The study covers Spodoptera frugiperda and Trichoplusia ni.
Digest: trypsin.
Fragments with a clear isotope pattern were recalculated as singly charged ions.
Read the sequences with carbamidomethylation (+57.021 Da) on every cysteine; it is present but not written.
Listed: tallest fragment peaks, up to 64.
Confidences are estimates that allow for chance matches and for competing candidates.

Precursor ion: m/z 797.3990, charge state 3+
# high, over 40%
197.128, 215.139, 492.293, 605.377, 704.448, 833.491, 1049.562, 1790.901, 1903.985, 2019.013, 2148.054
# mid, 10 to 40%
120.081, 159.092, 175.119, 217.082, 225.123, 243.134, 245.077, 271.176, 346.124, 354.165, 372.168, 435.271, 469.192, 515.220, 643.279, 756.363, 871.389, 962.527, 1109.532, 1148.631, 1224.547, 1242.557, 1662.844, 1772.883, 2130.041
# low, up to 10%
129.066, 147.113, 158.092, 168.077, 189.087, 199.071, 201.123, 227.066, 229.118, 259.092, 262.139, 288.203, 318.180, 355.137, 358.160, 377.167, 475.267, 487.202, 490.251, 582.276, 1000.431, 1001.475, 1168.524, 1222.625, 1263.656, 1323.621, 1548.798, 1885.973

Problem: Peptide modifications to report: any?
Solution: No modifications to list.

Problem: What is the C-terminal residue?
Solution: R, that is, arginine.

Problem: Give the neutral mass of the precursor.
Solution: The neutral mass is 2389.175 Da, from (m/z − 1.00728) × 3.

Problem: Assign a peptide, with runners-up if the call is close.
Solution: ELEDLQNREDVSEEVLGFLR, probability 99%

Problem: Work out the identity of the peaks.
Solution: 120.08 -> immonium F, 158.09 -> y1-NH3, 175.12 -> y1, 189.09 -> internal SE-CO, 199.07 -> internal SE-H2O, 201.12 -> internal DL-CO, 215.14 -> a2, 217.08 -> internal SE, 225.12 -> b2-H2O, 227.07 -> internal ED-H2O, 229.12 -> internal DL, 243.13 -> b2, 245.08 -> internal ED, 259.09 -> internal EE, 271.18 -> y2-NH3, 288.20 -> y2, 318.18 -> internal LGF, 346.12 -> internal SEE, 354.17 -> b3-H2O, 358.16 -> internal LED, 435.27 -> y3, 469.19 -> b4-H2O, 475.27 -> y4-NH3, 487.20 -> b4, 492.29 -> y4, 515.22 -> internal NRED, 582.28 -> b5-H2O, 605.38 -> y5, 704.45 -> y6, 833.49 -> y7, 962.53 -> y8, 1049.56 -> y9, 1148.63 -> y10, 1224.55 -> b10-H2O, 1242.56 -> b10, 1263.66 -> y11, 1323.62 -> b11-H2O, 1548.80 -> y13, 1662.84 -> y14, 1772.88 -> y15-H2O, 1790.90 -> y15, 1885.97 -> y16-H2O, 1903.99 -> y16, 2019.01 -> y17, 2130.04 -> y18-H2O, 2148.05 -> y18

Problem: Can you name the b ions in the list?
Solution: b2, b4 and b10.

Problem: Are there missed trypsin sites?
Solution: The chain stayed uncut after R8, which makes 1.